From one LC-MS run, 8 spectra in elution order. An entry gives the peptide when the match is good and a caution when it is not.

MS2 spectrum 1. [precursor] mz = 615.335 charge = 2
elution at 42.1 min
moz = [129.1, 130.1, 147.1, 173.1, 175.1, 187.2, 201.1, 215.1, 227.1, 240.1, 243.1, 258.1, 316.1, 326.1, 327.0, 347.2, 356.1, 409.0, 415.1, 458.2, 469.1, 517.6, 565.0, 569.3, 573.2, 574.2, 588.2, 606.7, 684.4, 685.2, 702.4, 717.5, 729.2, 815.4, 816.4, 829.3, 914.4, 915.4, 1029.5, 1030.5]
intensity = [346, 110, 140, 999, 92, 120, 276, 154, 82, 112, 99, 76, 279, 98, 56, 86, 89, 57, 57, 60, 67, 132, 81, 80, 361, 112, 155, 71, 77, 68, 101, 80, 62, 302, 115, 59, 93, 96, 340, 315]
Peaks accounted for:
m/z 173.1: a2
m/z 573.2: y5
m/z 129.1: y1-18
m/z 1029.5: y9
m/z 815.4: y7
m/z 316.1: b3
m/z 201.1: b2
m/z 147.1: y1
m/z 816.4: y7 isotope
m/z 574.2: y5 isotope
m/z 702.4: y6
m/z 914.4: y8
m/z 347.2: y3
m/z 565.0: y10^2
m/z 684.4: y6-18
m/z 458.2: y4-18
m/z 415.1: b4
Possible peptides: {"TVDVLEPEVTK": 0.99}
Mods: none | Explained intensity: 62%

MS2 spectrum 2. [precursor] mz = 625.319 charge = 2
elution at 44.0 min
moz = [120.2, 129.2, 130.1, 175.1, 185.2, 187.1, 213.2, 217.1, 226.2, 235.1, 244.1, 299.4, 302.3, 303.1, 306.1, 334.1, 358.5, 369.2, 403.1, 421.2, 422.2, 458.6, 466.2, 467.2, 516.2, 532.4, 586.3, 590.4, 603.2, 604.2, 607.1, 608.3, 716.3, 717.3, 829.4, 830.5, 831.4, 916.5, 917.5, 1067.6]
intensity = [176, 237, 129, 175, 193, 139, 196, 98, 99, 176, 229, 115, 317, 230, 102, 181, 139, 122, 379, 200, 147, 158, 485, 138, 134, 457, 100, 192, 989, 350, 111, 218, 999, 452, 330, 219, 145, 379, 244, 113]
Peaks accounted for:
m/z 716.3: y6
m/z 603.2: y5
m/z 466.2: y4
m/z 532.4: y9^2
m/z 717.3: y6 isotope
m/z 916.5: y8
m/z 403.1: b4-18
m/z 604.2: y5 isotope
m/z 829.4: y7
m/z 302.3: y5^2
m/z 917.5: y8 isotope
m/z 303.1: y3
m/z 830.5: y7 isotope
m/z 421.2: b4
m/z 334.1: b3
m/z 120.2: imm. F
m/z 175.1: y1
m/z 187.1: b2
m/z 467.2: y4 isotope
m/z 516.2: b5-18
m/z 306.1: a3
m/z 586.3: y5-17
Possible peptides: {"ADFSIIHYAGR": 0.99}
Mods: none | Explained intensity: 72%

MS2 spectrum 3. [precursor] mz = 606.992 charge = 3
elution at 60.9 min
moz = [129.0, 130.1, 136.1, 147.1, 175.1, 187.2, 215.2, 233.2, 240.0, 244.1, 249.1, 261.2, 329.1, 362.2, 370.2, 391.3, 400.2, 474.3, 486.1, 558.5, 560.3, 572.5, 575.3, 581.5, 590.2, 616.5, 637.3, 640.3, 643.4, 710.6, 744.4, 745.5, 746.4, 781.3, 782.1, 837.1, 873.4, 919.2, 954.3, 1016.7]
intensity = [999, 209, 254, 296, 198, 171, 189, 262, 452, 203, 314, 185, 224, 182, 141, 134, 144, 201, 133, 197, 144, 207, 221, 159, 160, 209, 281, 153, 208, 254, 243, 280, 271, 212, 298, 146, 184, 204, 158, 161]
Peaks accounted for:
m/z 129.0: y1-18
m/z 240.0: b2-18
m/z 147.1: y1
m/z 637.3: y11^2
m/z 710.6: y12^2
m/z 744.4: y6
m/z 329.1: b3
m/z 643.4: b12-18^2
m/z 572.5: y10^2
m/z 873.4: y7
m/z 837.1: b15^2
m/z 400.2: b4
m/z 370.2: y3-18
Possible peptides: {"[Acetyl]-SQAAFEKAAEEVKQLK": 0.99}
Mods: acetylation on the N-terminus | Explained intensity: 41%

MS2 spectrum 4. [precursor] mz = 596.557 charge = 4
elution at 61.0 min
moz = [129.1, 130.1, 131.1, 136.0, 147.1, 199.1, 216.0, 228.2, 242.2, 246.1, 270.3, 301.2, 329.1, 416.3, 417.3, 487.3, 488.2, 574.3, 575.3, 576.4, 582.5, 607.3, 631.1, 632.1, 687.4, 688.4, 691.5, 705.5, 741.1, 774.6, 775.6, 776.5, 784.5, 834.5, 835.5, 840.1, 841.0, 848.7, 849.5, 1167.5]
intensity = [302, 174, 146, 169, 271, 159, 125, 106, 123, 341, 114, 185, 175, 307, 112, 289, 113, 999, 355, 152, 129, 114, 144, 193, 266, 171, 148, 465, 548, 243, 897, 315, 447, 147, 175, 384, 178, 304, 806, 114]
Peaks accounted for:
m/z 574.3: y6
m/z 741.1: b13^2
m/z 705.5: b12^2
m/z 784.5: b14^2
m/z 575.3: y6 isotope
m/z 246.1: y2 or b3
m/z 416.3: y4
m/z 848.7: b15^2
m/z 129.1: y1-18
m/z 487.3: y5
m/z 147.1: y1
m/z 687.4: y7
m/z 632.1: b11^2
m/z 631.1: b6
m/z 582.5: b10^2
m/z 488.2: y5 isotope
m/z 417.3: y4 isotope
m/z 228.2: y2-18
Possible peptides: {"SGTFHTFNDRVFASEISAGIVK": 0.99}
Mods: none | Explained intensity: 52% | Species: Xenopus laevis

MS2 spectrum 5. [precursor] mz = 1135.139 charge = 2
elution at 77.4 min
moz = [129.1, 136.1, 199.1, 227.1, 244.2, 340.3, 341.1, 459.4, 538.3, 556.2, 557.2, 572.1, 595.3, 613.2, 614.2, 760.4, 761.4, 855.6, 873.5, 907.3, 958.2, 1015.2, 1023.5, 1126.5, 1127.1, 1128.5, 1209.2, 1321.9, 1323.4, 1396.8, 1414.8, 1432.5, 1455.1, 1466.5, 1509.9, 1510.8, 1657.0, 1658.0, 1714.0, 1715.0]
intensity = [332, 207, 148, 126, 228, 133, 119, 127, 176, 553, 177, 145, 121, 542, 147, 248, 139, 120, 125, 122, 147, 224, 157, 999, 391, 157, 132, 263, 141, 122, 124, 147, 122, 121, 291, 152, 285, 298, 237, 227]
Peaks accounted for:
m/z 1126.5: p-18^2
m/z 556.2: y6
m/z 613.2: y7
m/z 1127.1: p-17^2
m/z 129.1: y1-18
m/z 1509.9: b14
m/z 1657.0: b15
m/z 760.4: y8
m/z 1714.0: b16
m/z 1715.0: b16 isotope
m/z 136.1: imm. Y
m/z 557.2: y6 isotope
m/z 538.3: y6-18
m/z 1023.5: b10
m/z 1510.8: b14 isotope
m/z 958.2: y19^2
m/z 614.2: y7 isotope
m/z 761.4: y8 isotope
m/z 459.4: y5
m/z 873.5: y9
m/z 1414.8: y14
m/z 1396.8: b13
m/z 595.3: b6-17 or y7-18
m/z 855.6: b8
Possible peptides: {"QILSGISRPAPYLIFGPPGTGK": 0.90}
Mods: none | Explained intensity: 70%

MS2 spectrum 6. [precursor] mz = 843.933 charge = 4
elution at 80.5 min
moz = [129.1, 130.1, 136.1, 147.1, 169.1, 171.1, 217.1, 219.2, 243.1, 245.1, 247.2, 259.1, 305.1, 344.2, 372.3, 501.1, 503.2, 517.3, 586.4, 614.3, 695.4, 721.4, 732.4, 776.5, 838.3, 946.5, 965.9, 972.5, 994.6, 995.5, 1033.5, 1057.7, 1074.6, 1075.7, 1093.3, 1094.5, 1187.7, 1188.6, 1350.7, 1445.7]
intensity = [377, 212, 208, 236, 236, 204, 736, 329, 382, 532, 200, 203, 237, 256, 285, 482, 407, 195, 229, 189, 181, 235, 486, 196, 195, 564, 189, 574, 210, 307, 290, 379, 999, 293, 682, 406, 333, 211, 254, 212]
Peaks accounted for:
m/z 1074.6: y19^2
m/z 217.1: a2
m/z 245.1: b2
m/z 129.1: y1-18
m/z 344.2: b3
m/z 1350.7: y24-18^2
m/z 147.1: y1
m/z 721.4: y6
Possible peptides: {"MLVVLVQGNRDPDSKVNDSLVEQDAQDLFK": 0.60}

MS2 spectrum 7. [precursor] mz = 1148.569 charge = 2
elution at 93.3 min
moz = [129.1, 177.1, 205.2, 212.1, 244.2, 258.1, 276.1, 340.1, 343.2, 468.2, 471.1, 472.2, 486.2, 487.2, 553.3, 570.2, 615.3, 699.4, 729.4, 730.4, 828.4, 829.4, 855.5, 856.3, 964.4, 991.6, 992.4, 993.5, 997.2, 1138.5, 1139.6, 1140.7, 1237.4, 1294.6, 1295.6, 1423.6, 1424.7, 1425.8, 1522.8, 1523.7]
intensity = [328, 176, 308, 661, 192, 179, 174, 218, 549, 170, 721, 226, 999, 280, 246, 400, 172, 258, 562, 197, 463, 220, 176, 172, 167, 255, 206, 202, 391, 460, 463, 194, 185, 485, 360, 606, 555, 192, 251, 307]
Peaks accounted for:
m/z 486.2: y4
m/z 1423.6: y12
m/z 729.4: y6
m/z 1424.7: y12 isotope
m/z 1294.6: y11
m/z 1139.6: p-18^2
m/z 828.4: y7
m/z 1138.5: y9
m/z 997.2: y17^2
m/z 1295.6: y11 isotope
m/z 129.1: y1-18
m/z 205.2: b2
m/z 991.6: y8
m/z 1522.8: y13
m/z 829.4: y7 isotope
m/z 992.4: y8 isotope
m/z 730.4: y6 isotope
m/z 1237.4: y10
m/z 258.1: y2-18
m/z 177.1: a2
m/z 855.5: b8-18
m/z 276.1: y2 or a3
m/z 615.3: y5
m/z 468.2: y4-18
Possible peptides: {"GFVPNMQVEGVFYVNEPLEK": 0.99}
Mods: none | Explained intensity: 63% | Species: Xenopus laevis

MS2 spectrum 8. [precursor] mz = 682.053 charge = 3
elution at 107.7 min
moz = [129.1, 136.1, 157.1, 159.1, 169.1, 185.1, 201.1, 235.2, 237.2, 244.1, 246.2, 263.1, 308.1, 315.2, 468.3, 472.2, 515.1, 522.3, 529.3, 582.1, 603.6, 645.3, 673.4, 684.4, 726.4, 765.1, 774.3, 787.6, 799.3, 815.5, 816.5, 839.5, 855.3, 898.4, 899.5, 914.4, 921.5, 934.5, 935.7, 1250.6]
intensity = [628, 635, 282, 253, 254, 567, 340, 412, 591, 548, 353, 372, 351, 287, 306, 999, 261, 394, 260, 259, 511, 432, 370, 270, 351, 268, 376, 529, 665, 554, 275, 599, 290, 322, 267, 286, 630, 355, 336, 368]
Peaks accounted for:
m/z 472.2: y4
m/z 799.3: y7
m/z 129.1: b2
m/z 839.5: b9
m/z 603.6: y11^2
m/z 246.2: y2
m/z 726.4: b8
m/z 898.4: y8
m/z 315.2: b4
m/z 157.1: y1-18
m/z 684.4: y6
Possible peptides: {"AGEGALQVLPPLVDVIPEAR": 0.90}
Mods: none | Explained intensity: 32% | Species: Xenopus laevis

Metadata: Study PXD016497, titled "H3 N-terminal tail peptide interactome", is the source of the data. Taxonomy: Xenopus laevis. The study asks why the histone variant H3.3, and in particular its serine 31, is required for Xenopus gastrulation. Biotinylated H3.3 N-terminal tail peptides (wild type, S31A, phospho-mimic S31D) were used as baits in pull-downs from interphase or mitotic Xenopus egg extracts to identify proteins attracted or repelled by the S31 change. Experimental condition: material: egg extract; extract: biotinylated H3.3 N-terminal tail peptide pull-down, streptavidin beads. Peptides were produced with trypsin as the protease. Note that the data were acquired on Orbitrap Fusion with HCD fragmentation. The fragment scans are low resolution (about ±0.5 m/z).